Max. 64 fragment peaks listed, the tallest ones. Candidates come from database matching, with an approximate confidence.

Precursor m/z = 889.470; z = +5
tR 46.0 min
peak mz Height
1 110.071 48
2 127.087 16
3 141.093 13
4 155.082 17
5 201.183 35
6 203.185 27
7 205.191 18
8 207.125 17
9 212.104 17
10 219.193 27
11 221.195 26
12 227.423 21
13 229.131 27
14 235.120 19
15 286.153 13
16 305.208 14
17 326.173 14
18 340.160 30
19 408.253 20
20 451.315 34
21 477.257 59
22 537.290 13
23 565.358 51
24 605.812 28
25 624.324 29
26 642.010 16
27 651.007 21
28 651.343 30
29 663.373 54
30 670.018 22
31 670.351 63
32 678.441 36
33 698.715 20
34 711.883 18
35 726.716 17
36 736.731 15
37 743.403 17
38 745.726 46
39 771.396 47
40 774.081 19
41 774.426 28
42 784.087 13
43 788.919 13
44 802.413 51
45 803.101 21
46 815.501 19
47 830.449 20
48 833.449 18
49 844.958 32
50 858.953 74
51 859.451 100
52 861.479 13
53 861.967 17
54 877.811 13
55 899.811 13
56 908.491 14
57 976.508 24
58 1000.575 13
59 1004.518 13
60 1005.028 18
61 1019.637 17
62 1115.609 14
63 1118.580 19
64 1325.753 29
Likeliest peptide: (+304.21)-GDFFPPERPQQLPHGLGGIGM(+15.99)GLGPGGQPIDANHLNK(+304.21) [strong]
Share of listed intensity explained: 59%; Backbone bonds with an ion: 17 of 36; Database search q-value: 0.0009
Ions assigned: 110.071 (immonium H), 127.087 (int(GP-CO)), 155.082 (int(GP)), 207.125 (int(PH-CO)), 212.104 (int(GPG)), 235.120 (int(PH)), 340.160 (int(PGGQ)), 408.253 (y4^2), 451.315 (y1), 477.257 (b2), 565.358 (y2), 624.324 (b3), 651.007 (b14^3), 651.343 (b14^3 isotope), 663.373 (y9^2), 670.018 (b15^3), 678.441 (y3), 726.716 (b17^3), 743.403 (a4), 745.726 (b18^3), 771.396 (b4), 802.413 (b11^2), 815.501 (y4), 858.953 (b12^2), 859.451 (b12^2 isotope), 861.479 (y14^2), 1000.575 (y6), 1004.518 (b15^2), 1005.028 (b15^2 isotope), 1115.609 (y7), 1325.753 (y9)

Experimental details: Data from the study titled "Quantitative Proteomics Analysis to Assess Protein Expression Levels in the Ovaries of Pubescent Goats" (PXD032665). The sample originates from Capra hircus. Recorded for this sample: strain: Anhui white goat; material: ovary; itraq mix: prepubertal and pubertal ovaries. The protease used was trypsin. Instrument for these spectra: Q Exactive HF.